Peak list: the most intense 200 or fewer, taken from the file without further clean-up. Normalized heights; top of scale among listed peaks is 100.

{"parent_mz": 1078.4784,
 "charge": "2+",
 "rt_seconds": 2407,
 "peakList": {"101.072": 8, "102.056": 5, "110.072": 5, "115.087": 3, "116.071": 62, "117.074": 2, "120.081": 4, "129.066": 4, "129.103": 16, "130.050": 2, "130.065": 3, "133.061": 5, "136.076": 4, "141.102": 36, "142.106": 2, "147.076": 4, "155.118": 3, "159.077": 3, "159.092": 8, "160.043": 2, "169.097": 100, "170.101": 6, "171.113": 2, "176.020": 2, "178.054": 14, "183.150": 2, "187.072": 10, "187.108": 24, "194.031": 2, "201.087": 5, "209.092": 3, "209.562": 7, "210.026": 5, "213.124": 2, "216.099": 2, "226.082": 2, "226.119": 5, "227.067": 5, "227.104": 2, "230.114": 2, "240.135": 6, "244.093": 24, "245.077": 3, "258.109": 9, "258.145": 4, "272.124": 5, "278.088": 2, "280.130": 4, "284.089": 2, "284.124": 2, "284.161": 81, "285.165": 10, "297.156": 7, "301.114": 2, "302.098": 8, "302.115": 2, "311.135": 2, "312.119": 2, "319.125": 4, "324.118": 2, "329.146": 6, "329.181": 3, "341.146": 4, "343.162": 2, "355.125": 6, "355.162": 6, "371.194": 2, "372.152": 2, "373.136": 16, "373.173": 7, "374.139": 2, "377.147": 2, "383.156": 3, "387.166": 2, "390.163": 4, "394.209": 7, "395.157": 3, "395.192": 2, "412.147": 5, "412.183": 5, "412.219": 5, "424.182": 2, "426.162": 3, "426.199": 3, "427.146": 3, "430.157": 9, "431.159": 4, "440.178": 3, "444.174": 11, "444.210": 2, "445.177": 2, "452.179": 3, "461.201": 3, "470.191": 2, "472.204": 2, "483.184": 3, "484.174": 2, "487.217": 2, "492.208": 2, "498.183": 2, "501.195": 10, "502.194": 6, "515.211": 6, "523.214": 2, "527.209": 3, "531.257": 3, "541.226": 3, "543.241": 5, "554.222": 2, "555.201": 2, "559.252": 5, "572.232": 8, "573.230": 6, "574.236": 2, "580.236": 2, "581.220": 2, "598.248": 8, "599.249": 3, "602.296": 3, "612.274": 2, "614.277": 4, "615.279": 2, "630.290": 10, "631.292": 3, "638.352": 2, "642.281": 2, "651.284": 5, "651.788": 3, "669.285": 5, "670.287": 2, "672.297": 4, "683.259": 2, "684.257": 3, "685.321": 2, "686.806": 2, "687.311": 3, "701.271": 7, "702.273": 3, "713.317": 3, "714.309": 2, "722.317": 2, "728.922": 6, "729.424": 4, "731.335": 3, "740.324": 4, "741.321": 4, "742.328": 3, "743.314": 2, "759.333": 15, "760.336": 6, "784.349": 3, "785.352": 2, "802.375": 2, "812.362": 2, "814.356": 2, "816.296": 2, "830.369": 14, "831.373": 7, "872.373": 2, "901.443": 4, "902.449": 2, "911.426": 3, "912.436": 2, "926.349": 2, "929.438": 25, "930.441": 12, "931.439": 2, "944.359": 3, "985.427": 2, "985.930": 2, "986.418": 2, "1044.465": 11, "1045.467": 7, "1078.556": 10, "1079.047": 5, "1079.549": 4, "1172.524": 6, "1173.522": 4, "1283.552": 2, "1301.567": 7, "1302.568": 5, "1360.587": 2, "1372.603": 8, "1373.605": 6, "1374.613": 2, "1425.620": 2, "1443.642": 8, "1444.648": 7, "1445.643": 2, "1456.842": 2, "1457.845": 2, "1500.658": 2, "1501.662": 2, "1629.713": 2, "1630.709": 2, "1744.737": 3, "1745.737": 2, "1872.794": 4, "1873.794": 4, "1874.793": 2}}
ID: KEDWAEAVDQEAAGEDQPAP (confident)
Molecular formula: C91H134N24O37; Mass error: +3.7 ppm; Matched intensity: 63%; Cleavages seen: 18 of 19; Residues the ladder does not order: K1-E2
Ions assigned: Imm-Q (101.072), Imm-E (102.056), y1 (116.071), y1 M+1 (117.074), Imm-W (159.092), y2-H2O (169.097), y2-H2O M+1 (170.101), y2 (187.108), b2-H2O (240.135), internal-AGE (258.109), b2 (258.145), internal-AEA (272.124), internal-GED-H2O (284.089), y3 (284.161), y3 M+1 (285.165), internal-QPA (297.156), internal-GED (302.098), internal-QEA-H2O (311.135), internal-QEA (329.146), internal-DQP (341.146), internal-VDQ (343.162), internal-DQE-H2O (355.125), b3-H2O (355.162), internal-AEAV (371.194), internal-DQE (373.136), b3 (373.173), internal-DQE M+1 (374.139), internal-WAE (387.166), y4-H2O (394.209), y4-NH3 (395.192), internal-DQPA (412.183), y4 (412.219), internal-GEDQ (430.157), internal-EDW (431.159), internal-DQEA (444.174), internal-DQEA M+1 (445.177), internal-EDQP (470.191), internal-VDQE (472.204), internal-EDWA (502.194), a4 (531.257), b4 (559.252), a5 (602.296), b5-H2O (612.274), b5 (630.290), b5 M+1 (631.292), b11-H2O^2+ (642.281), b11^2+ (651.284), b11^2+ M+1 (651.788), b12^2+ (686.806), b12^2+ M+1 (687.311), y7 (713.317), a6 (731.335), b6-H2O (741.321), b6-H2O M+1 (742.328), b6 (759.333), b6 M+1 (760.336), y8 (784.349), y8 M+1 (785.352), a7 (802.375), b7-H2O (812.362), b7 (830.369), b7 M+1 (831.373), a8 (901.443), a8 M+1 (902.449), b8-H2O (911.426), b8-H2O M+1 (912.436), b8 (929.438), b8 M+1 (930.441), b8 M+2 (931.439), b18^2+ (985.427), b18^2+ M+1 (985.930), b9 (1044.465), b9 M+1 (1045.467), b10 (1172.524), b10 M+1 (1173.522), b11-H2O (1283.552), b11 (1301.567), b11 M+1 (1302.568), b12 (1372.603), b12 M+1 (1373.605), b12 M+2 (1374.613), b13-H2O (1425.620), b13 (1443.642), b13 M+1 (1444.648), b13 M+2 (1445.643), b14 (1500.658), b14 M+1 (1501.662), b15 (1629.713), b15 M+1 (1630.709), b16 (1744.737), b16 M+1 (1745.737), b17 (1872.794), b17 M+1 (1873.794), b17 M+2 (1874.793)

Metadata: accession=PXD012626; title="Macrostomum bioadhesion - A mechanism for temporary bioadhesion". The sample material stems from Macrostomum lignano. For digestion, Lys-N was used. How were the spectra acquired? On Q Exactive, using HCD.